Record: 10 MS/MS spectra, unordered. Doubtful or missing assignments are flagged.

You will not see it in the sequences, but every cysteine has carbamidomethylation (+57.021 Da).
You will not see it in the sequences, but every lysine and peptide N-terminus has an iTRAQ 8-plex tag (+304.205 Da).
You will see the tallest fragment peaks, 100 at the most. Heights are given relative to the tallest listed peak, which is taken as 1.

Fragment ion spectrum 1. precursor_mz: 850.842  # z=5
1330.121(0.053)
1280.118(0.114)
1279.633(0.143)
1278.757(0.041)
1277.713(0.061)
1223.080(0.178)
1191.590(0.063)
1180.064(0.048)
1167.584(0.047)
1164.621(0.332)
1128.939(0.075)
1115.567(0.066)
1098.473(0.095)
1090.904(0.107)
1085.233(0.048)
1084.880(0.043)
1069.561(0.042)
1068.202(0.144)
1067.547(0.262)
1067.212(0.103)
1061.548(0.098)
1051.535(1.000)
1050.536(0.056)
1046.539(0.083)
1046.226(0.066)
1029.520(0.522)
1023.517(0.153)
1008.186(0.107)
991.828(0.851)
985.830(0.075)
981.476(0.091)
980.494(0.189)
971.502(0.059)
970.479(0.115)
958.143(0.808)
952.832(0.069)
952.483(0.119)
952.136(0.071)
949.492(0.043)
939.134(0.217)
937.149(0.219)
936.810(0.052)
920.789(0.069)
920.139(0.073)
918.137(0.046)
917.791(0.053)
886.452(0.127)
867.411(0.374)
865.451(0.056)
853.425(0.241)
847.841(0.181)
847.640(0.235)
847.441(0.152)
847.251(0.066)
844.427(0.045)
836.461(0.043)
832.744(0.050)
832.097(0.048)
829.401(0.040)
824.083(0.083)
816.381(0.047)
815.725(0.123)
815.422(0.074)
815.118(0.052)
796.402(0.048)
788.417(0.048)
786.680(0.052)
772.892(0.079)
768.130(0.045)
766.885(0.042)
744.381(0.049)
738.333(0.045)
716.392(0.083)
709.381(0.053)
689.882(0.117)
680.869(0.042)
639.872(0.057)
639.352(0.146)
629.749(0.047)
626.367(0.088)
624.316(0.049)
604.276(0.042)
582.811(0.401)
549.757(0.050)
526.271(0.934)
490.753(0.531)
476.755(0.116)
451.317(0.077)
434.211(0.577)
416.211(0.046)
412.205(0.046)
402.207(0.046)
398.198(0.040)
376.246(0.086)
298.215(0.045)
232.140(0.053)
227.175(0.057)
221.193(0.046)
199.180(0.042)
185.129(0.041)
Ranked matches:
#1 ATM(+15.99)QDLAILTGGTVISEEMGM(+31.99)KLEETQPHHLGR (20%)
#2 ATM(+15.99)QDLAILTGGTVISEEM(+31.99)GMKLEETQPHHLGR (15%)
The doubt is over which residue is modified.
Fragment annotation, taking the likeliest candidate: y2 232.140, y6 716.392, y15 2+ 1050.536, y18 2+ 1223.080, y18 3+ 815.725, y19 2+ 1279.633, y19 3+ 853.425, y20 3+ 886.452, y21 3+ 920.139, y22 3+ 939.134, y23 3+ 958.143, y24 3+ 991.828, y25 3+ 1029.520, y26 3+ 1067.212, y27 3+ 1090.904, b1 376.246, b5 867.411, b6 980.494, b7 1051.535, b8 1164.621, b9 1277.713, precursor-NH3 5+ 847.441, internal LA 185.129, internal IL-CO 199.180, internal IL 227.175, precursor-NH3 5+ isotope 847.640, precursor-NH3 5+ 2nd isotope 847.841, y26 3+ isotope 1067.547

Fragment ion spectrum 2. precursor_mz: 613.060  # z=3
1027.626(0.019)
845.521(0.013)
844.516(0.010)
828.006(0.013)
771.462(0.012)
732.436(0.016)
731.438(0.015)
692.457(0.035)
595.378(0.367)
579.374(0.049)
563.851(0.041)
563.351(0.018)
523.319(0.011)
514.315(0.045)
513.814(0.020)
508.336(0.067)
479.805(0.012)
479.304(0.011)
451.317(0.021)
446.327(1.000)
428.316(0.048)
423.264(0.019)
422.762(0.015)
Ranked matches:
#1 QNAILLSVIAGK as its M+2 isotope (90%)
Share of listed intensity explained: 12%
Fragment annotation: y1 451.317, y2 508.336, y3 579.374, y4 692.457, b4 731.438, b5 844.516, b4 isotope 732.436, b5 isotope 845.521

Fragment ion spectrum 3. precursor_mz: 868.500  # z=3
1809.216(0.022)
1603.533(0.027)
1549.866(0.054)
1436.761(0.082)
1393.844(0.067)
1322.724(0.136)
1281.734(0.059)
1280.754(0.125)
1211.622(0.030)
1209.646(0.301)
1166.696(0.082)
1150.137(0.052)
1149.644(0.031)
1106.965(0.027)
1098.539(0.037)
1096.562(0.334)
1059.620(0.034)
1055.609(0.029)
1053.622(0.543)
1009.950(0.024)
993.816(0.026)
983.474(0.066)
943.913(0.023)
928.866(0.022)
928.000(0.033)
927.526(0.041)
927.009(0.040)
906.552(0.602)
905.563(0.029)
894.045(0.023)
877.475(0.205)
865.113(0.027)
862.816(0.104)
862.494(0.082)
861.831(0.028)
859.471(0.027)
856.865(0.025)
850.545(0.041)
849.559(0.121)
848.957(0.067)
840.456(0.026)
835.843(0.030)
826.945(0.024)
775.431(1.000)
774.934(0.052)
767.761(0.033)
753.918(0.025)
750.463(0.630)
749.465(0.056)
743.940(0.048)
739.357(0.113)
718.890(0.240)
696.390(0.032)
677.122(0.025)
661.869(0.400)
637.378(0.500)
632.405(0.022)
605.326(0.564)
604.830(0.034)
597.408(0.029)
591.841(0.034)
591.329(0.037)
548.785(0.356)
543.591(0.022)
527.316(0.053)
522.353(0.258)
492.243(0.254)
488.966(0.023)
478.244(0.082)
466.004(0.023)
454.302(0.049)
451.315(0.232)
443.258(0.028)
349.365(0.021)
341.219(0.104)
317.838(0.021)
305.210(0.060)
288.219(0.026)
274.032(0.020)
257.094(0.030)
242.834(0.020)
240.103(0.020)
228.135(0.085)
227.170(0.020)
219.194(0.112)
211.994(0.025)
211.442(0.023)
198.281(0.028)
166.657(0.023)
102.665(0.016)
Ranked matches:
#1 TGEM(+15.99)PFLILNLFGVLDAK as its M+1 isotope (99%)
Share of listed intensity explained: 47%
Fragment annotation: y1 451.315, y2 522.353, y3 637.378, y4 750.463, y6 906.552, y7 1053.622, y7 2+ 527.316, y8 1166.696, y9 1280.754, y10 1393.844, b4 739.357, b6 983.474, b7 1096.562, b8 1209.646, b9 1322.724, b10 1436.761, b11 1549.866, precursor-NH3 3+ 862.494, internal LN 228.135, internal ILN 341.219, internal LILN 454.302, tag ion 305.210

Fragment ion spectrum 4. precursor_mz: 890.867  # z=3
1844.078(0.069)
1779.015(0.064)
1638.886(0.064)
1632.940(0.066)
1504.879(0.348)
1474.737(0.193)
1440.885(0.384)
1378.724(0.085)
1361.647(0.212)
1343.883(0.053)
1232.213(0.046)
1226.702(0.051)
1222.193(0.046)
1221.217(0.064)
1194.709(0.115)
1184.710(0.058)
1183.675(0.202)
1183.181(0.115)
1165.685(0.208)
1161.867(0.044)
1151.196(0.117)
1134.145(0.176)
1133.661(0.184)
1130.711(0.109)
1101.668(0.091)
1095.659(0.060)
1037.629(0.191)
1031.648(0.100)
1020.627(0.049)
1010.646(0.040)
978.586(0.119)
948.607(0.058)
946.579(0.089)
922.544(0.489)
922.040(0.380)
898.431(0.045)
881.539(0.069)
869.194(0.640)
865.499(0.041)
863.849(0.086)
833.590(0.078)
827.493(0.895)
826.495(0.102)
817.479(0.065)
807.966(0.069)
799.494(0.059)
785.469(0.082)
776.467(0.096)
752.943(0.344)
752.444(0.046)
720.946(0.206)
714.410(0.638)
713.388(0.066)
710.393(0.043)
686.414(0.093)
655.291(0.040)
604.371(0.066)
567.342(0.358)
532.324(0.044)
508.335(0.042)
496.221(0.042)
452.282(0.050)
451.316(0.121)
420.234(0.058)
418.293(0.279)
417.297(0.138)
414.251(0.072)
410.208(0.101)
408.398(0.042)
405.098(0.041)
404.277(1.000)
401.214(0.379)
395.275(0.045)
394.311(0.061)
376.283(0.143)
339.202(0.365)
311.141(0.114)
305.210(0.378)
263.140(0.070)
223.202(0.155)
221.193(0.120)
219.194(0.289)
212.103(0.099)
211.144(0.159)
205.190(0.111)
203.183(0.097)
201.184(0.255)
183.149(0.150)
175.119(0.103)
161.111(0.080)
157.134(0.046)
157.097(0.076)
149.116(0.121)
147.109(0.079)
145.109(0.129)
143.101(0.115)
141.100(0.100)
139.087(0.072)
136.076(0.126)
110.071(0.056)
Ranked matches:
#1 VYFLPIQPNVVM(+15.99)DIIRK as its M+1 isotope (99%)
Share of listed intensity explained: 57%
Fragment annotation: y1 451.316, y4 833.590, y4 2+ 417.297, y5 948.607, y6 1095.659, y7 1194.709, y10 1504.879, y10 2+ 752.943, y11 1632.940, y13 2+ 922.040, y14 2+ 978.586, y16 2+ 1133.661, b1 404.277, b2 567.342, b3 714.410, b4 827.493, b6 1037.629, b7 1165.685, y6-CH4SO 1031.648, y7-CH4SO 1130.711, y10-CH4SO 1440.885, y10-CH4SO 2+ 720.946, y11-H2O 2+ 807.966, y14-CH4SO 2+ 946.579, a1 376.283, a3 686.414, a4 799.494, precursor-CH4SO 3+ 869.194, internal PIQ 339.202, internal LPIQ 452.282, immonium Y 136.076, tag ion 305.210, y13 2+ isotope 922.544

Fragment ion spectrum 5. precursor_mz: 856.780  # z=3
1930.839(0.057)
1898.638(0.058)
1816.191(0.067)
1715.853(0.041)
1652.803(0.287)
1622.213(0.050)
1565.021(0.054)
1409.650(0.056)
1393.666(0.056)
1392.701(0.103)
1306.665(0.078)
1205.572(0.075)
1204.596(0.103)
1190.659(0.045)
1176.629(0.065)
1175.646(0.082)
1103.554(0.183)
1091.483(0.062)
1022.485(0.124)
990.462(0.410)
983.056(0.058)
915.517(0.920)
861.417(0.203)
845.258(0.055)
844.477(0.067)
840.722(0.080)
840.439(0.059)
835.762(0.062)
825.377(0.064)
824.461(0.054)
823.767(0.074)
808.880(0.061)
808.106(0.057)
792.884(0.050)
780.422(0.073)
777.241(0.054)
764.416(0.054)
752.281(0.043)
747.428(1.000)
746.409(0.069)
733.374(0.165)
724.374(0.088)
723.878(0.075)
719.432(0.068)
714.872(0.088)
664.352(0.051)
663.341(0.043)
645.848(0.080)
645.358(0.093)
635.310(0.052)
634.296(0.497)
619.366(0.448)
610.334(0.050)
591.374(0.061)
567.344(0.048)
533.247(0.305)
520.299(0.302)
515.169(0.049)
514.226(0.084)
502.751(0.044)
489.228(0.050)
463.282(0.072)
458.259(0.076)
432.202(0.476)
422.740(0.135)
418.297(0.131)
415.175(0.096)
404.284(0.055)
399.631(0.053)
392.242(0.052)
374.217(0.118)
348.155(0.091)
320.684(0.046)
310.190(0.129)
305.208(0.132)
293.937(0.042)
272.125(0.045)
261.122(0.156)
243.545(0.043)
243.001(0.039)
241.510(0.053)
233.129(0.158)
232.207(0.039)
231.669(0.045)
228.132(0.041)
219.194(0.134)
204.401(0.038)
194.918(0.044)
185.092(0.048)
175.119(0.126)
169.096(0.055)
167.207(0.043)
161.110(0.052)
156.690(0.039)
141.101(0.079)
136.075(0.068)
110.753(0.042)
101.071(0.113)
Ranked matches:
#1 SAGVQPAPYSTTLEQVTTPCR as its M+1 isotope (99%)
Share of listed intensity explained: 61%
Fragment annotation: y1 175.119, y3 432.202, y4 533.247, y5 634.296, y6 733.374, y7 861.417, y8 990.462, y9 1103.554, y10 1204.596, y12 1392.701, y14 1652.803, b1 392.242, b2 463.282, b3 520.299, b4 619.366, b5 747.428, b6 844.477, b7 915.517, b9 1175.646, y3-NH3 415.175, a4 591.374, a5 719.432, internal PA-CO 141.101, internal PA 169.096, internal VQ 228.132, internal PY-CO 233.129, internal PY 261.122, internal PYS 348.155, immonium Q 101.071, immonium Y 136.075

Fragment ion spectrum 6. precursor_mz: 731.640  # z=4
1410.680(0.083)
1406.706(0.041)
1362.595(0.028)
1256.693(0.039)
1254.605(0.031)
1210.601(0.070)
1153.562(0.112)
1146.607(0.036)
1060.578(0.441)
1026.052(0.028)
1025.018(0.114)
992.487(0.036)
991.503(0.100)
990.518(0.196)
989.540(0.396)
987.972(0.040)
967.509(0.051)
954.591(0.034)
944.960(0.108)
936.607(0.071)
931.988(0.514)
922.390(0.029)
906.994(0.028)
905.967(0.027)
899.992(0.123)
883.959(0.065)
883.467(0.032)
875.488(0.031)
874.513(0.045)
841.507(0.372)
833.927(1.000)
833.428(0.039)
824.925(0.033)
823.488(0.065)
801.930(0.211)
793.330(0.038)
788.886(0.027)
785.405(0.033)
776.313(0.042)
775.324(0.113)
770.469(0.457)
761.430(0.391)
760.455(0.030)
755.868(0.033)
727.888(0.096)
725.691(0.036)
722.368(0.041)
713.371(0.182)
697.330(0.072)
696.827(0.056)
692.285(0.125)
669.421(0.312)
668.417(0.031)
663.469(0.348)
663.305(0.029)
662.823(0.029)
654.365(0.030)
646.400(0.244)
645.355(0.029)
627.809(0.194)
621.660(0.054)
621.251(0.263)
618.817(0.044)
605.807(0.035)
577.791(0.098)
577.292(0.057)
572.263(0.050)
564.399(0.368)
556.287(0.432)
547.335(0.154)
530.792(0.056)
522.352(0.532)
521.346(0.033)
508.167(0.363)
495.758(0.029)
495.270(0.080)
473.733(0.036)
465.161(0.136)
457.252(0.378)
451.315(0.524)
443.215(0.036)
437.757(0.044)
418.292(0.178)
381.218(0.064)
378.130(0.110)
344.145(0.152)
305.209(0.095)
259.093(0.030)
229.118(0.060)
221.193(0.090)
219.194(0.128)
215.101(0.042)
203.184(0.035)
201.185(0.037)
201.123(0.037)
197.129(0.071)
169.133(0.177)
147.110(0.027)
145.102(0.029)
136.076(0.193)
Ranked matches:
#1 IEVDLDAPVPDFGKM(+15.99)VDPNAR as its M+1 isotope (99%)
Share of listed intensity explained: 40%
Fragment annotation: y4 457.252, y10 2+ 727.888, y11 2+ 785.405, y12 2+ 833.927, y12 3+ 556.287, y13 2+ 883.467, y14 2+ 931.988, y14 3+ 621.660, y15 2+ 967.509, y16 2+ 1025.018, b1 418.292, b2 547.335, b3 646.400, b4 761.430, b5 874.513, b6 989.540, b7 1060.578, b9 1256.693, y9-H2O 2+ 645.355, y12-CH4SO 2+ 801.930, y12-H2O 2+ 824.925, y14-CH4SO 2+ 899.992, internal EVD 344.145, internal VDLD 443.215, tag ion 305.209

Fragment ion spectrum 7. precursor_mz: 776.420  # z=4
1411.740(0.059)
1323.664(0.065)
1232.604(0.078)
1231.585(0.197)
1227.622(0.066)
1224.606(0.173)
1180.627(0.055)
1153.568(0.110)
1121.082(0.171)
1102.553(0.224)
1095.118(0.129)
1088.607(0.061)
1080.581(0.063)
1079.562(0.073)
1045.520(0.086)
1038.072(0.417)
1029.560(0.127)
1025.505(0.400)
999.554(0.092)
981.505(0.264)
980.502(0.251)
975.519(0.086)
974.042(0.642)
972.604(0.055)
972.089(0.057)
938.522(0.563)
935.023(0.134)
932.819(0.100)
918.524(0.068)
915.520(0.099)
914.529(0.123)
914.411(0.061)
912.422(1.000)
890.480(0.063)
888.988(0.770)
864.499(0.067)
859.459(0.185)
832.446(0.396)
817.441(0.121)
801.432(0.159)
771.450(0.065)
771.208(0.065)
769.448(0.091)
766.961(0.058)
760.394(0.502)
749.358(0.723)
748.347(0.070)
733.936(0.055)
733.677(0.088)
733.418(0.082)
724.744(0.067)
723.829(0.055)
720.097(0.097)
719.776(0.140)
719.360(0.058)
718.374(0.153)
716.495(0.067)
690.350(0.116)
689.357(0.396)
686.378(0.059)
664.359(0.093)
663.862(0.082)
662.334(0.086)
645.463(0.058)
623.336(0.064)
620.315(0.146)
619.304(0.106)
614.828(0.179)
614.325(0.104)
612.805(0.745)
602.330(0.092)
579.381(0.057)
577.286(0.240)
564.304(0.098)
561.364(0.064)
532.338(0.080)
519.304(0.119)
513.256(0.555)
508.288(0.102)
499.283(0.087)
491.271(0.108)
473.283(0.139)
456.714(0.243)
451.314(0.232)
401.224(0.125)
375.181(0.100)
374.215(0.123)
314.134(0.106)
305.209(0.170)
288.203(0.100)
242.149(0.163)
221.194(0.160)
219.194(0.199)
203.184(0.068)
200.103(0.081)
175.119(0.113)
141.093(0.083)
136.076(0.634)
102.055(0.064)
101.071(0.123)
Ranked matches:
#1 ADEEYLQAVLKEGADVASEVAQR as its M+3 isotope (99%)
Share of listed intensity explained: 55%
Fragment annotation: y1 175.119, y3 374.215, y4 473.283, y5 602.330, y6 689.357, y7 760.394, y8 859.459, y10 1045.520, y11 1102.553, y12 1231.585, y13 2+ 832.446, y14 2+ 888.988, y15 2+ 938.522, y16 2+ 974.042, y17 2+ 1038.072, b2 491.271, b3 620.315, b4 749.358, b5 912.422, b6 1025.505, b7 1153.568, b8 1224.606, b9 1323.664, b11 2+ 935.023, b12 2+ 999.554, b15 2+ 1121.082, y17-NH3 2+ 1029.560, internal QA 200.103, internal LQ 242.149, internal AVLK 716.495, immonium Q 101.071, immonium E 102.055, immonium Y 136.076, tag ion 305.209

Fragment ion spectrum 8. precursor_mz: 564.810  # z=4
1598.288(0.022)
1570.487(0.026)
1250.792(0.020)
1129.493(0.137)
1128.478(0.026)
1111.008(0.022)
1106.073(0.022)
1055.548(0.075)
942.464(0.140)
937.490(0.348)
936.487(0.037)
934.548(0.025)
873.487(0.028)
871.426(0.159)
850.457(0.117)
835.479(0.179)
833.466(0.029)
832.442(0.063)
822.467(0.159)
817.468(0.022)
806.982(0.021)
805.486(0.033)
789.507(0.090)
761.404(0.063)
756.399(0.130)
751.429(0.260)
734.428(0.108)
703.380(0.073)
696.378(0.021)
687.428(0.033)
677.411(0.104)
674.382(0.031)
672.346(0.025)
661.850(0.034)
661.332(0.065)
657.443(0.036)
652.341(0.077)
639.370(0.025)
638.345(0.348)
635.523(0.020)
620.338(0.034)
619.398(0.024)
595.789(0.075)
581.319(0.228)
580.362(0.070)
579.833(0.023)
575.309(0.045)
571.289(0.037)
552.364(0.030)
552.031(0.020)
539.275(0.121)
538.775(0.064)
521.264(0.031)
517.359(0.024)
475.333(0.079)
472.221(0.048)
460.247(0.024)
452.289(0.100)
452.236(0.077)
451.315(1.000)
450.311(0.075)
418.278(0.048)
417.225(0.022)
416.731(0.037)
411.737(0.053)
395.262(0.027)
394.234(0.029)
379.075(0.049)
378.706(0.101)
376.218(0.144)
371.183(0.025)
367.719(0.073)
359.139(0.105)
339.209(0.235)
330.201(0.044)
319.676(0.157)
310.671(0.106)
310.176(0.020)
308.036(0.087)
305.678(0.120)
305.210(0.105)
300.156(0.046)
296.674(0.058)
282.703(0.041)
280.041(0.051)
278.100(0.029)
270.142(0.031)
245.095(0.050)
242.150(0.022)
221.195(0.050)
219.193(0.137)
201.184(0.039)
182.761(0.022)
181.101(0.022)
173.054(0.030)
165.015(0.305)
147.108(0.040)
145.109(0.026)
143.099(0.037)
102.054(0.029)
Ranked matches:
#1 FEPTAPM(+15.99)NLVTGPEK as its M+1 isotope (90%)
#2 FEPTAP(+15.99)MNLVTGPEK as its M+1 isotope (5%)
The doubt is over which residue is modified.
Share of listed intensity explained: 36%
Fragment annotation, taking the likeliest candidate: y1 451.315, y2 580.362, y3 677.411, y3 2+ 339.209, y4 734.428, y4 2+ 367.719, y5 835.479, y6 934.548, y10 2+ 703.380, b2 581.319, b5 850.457, y3-H2O 2+ 330.201, y5-H2O 817.468, b4-H2O 761.404, b5-H2O 832.442, a5 822.467, internal PTA 270.142, internal PM(+15.99)N 359.139, internal PM(+15.99)NL 472.221, internal PM(+15.99)NLV 571.289, immonium E 102.054, tag ion 305.210

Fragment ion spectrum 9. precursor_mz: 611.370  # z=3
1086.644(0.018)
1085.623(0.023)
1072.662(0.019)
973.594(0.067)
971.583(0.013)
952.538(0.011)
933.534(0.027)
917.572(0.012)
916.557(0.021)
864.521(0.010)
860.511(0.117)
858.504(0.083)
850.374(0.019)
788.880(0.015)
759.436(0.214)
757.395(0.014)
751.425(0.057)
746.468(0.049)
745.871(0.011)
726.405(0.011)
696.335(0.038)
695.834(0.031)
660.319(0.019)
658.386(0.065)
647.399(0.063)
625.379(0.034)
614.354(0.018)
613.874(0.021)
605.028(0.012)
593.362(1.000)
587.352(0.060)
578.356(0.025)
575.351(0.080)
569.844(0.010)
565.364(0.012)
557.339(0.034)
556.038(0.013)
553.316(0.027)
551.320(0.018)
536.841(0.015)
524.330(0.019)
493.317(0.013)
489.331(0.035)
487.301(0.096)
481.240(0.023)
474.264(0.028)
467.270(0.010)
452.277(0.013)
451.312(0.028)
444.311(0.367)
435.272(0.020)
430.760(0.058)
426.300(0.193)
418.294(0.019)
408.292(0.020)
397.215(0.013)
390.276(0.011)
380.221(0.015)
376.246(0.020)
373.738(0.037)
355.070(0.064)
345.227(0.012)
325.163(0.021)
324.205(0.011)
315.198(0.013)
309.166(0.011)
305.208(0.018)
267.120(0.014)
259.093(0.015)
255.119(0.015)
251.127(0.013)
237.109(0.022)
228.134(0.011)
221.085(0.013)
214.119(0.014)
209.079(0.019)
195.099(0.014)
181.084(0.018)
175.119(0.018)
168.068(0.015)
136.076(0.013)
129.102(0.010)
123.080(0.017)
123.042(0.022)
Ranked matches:
#1 LGTAVNLVTALEAVR as its M+1 isotope (99%)
Share of listed intensity explained: 23%
Fragment annotation: y1 175.119, y3 345.227, y4 474.264, y5 587.352, y6 658.386, y7 759.436, y7 2+ 380.221, y8 858.504, y9 971.583, y10 1085.623, b1 418.294, b4 647.399, b5 746.468, b6 860.511, b7 973.594, b8 1072.662, precursor-H2O 3+ 605.028

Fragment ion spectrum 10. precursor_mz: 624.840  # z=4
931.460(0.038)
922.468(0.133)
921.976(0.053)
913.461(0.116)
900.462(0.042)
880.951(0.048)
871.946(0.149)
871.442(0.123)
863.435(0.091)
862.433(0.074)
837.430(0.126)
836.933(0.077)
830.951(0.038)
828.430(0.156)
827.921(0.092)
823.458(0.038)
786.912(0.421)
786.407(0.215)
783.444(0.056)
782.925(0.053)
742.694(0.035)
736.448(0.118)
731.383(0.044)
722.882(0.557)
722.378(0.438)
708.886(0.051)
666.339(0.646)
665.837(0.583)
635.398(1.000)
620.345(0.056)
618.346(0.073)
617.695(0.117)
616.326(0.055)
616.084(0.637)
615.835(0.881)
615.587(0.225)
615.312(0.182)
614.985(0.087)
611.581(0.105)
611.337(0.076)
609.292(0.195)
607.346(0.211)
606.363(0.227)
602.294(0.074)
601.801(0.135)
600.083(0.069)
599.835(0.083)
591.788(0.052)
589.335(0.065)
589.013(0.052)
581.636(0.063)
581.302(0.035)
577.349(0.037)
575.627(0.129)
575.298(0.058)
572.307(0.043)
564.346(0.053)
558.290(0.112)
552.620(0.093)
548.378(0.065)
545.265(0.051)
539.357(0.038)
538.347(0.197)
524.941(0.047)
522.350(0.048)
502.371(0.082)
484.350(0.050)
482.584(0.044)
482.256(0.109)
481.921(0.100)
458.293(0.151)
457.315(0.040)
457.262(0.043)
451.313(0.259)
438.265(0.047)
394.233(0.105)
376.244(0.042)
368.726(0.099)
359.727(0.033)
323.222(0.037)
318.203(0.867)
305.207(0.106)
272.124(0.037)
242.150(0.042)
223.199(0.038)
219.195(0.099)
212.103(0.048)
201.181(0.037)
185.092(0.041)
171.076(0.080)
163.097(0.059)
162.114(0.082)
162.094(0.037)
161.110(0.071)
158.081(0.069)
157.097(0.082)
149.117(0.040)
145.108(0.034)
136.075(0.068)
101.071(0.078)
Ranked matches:
#1 SIQGM(+15.99)HDQLLQTSTPSK as its M+1 isotope (98%)
Share of listed intensity explained: 47%
Fragment annotation: y1 451.313, y2 538.347, y3 635.398, y3 2+ 318.203, y4 736.448, y4 2+ 368.726, b7 2+ 545.265, b8 2+ 609.292, b9 2+ 665.837, b10 2+ 722.378, b11 2+ 786.407, b12 2+ 836.933, b12-H2O 2+ 827.921, b13-H2O 2+ 871.442, immonium Q 101.071, b9 2+ isotope 666.339, b10 2+ isotope 722.882, b11 2+ isotope 786.912, b12-H2O 2+ isotope 828.430, b12 2+ isotope 837.430, b13-H2O 2+ isotope 871.946

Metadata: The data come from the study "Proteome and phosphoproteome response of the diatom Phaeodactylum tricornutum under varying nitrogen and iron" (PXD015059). Sample organism: Phaeodactylum tricornutum. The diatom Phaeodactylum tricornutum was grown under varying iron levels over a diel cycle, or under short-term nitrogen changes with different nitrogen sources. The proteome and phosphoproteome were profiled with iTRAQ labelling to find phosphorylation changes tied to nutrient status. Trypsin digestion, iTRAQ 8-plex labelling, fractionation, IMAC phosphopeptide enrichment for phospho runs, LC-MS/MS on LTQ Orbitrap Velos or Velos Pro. Digestion: trypsin. MS used: LTQ Orbitrap Velos.